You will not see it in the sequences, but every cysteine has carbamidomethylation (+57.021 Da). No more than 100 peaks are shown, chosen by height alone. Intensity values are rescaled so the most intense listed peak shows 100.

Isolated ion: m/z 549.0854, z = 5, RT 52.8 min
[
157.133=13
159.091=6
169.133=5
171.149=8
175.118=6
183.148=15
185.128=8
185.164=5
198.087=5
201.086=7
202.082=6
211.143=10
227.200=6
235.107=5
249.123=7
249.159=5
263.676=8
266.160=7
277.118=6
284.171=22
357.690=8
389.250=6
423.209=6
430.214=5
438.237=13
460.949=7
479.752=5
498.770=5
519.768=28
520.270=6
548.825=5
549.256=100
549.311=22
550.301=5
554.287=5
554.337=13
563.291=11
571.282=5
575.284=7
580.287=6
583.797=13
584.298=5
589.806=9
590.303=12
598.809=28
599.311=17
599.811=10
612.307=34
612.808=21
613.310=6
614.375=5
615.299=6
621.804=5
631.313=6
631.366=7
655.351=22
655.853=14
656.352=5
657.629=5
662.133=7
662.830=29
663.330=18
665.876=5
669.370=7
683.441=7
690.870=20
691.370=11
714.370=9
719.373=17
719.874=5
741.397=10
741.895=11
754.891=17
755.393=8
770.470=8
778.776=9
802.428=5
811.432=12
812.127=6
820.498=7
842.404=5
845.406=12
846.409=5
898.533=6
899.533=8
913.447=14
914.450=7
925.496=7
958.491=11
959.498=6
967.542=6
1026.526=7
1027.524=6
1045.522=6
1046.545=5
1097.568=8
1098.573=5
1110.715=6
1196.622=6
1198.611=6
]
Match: VQRAVCMLSNTTAIAEAWARLDHK
Probability: 0.99
Other possibilities: none
Modifications: only the fixed ones | Formula: C117H193N37O35S2 | Error: +0.2 ppm | Matched intensity: 32% | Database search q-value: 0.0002 | Residues the ladder does not order: V1-V5, W18-D22, H23-K24
Peak annotations: immonium W at 159.091, y2-H2O at 266.160, y2 at 284.171, b6++ at 357.690, b7++ at 423.209, b8++ at 479.752, y8++ at 498.770, y9-H2O++ at 554.287, b5 at 554.337, y9++ at 563.291, b10-H2O++ at 571.282, b10++ at 580.287, y10-H2O++ at 589.806, y10-NH3++ at 590.303, y10++ at 598.809, y10++ isotope at 599.311, y10++ 2nd isotope at 599.811, b11-H2O++ at 621.804, y11++ at 655.351, y11++ isotope at 655.853, y11++ 2nd isotope at 656.352, y12++ at 690.870, y12++ isotope at 691.370, b6 at 714.370, y13++ at 741.397, y13++ isotope at 741.895, b7 at 845.406, b7 isotope at 846.409, y7 at 925.496, b8 at 958.491, b8 isotope at 959.498, b9 at 1045.522, y10 at 1196.622

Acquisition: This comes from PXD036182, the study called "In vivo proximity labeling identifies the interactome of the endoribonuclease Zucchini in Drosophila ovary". The specimen is from Drosophila melanogaster. Recorded for this sample: material: ovary; extract: streptavidin-enriched biotinylated peptides. Cleaved with trypsin. Measured on Orbitrap Eclipse (HCD).